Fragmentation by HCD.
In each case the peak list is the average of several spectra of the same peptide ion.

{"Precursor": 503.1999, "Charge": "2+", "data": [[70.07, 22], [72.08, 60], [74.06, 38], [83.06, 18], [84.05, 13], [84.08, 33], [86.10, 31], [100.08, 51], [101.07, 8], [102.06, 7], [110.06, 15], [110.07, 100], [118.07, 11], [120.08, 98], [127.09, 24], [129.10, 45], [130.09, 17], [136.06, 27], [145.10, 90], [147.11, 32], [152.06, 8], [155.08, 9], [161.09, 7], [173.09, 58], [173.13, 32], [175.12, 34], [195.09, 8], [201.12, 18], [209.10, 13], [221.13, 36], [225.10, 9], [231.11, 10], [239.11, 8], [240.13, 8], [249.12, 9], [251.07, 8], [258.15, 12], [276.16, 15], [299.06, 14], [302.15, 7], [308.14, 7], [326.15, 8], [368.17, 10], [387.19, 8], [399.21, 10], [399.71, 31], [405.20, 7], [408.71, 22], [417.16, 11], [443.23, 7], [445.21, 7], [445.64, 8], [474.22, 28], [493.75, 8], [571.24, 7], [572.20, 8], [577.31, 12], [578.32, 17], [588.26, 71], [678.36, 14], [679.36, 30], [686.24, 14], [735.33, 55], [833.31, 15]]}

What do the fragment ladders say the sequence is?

The precursor at m/z 503.1999 with charge 2+ has a neutral mass of 1004.385 Da.

The y-ion series, read from the C-terminus, with a start of 19.018 (water plus a proton):
y1 147.11: +128.09 = K
y2 276.16: +129.05 = E
y3 405.20: +129.04 = E
y4 572.20: +167.00 = S(+79.97)
y5 686.24: +114.04 = N
y6 833.31: +147.07 = F
Gap from the last y ion to MH+: 172.08 = a mass that would fit A + T

So far the sequence reads [172.08]FNS[Phospho]EEK, with masses in place of the unread parts.

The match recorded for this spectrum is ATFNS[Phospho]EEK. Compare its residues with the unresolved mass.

AT weighs 172.085, for the gap of 172.08.
Its calculated mass is 1004.385 Da, and the precursor gives 1004.385.

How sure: secure, 99%
Marked peaks:
120.08,imm. F
145.10,a(2)
588.26,y(5)-H3PO4
173.09,b(2)
735.33,y(6)-H3PO4
129.10,y(1)-H2O
74.06,imm. T
84.08,imm. K-NH3
147.11,y(1)
474.22,y(4)-H3PO4
130.09,y(1)-NH3
833.31,y(6)
276.16,y(2)
686.24,y(5)
84.05,imm. E-H2O
258.15,y(2)-H2O
417.16,y(6)++
368.17,y(6)-H3PO4++
155.08,b(2)-H2O
572.20,y(4)
387.19,y(3)-H2O
405.20,y(3)
302.15,b(3)-H2O
102.06,imm. E